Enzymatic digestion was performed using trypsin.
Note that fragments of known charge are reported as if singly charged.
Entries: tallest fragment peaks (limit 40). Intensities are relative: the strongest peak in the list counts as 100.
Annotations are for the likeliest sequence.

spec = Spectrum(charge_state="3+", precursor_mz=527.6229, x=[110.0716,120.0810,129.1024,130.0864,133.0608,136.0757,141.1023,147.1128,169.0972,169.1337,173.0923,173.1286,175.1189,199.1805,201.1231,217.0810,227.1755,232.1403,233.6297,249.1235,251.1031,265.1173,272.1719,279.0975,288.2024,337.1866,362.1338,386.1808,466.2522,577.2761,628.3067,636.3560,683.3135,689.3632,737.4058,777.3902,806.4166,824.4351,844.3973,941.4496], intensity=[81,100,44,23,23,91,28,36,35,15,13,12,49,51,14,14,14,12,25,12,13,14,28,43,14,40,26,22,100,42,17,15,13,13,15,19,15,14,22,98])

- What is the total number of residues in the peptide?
  15 residues in total.

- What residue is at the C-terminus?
  Arginine (R)

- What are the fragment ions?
  immonium H (110.0716), immonium F (120.0810), y1 (175.1189), a2 (199.1805), b2 (227.1755), y2 (232.1403), y4²⁺ (233.6297), y4 (466.2522), y6 (636.3560), y7 (737.4058), y8 (824.4351)

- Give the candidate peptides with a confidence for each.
  LLPAFNTSTGIPHGR (prob. 99%)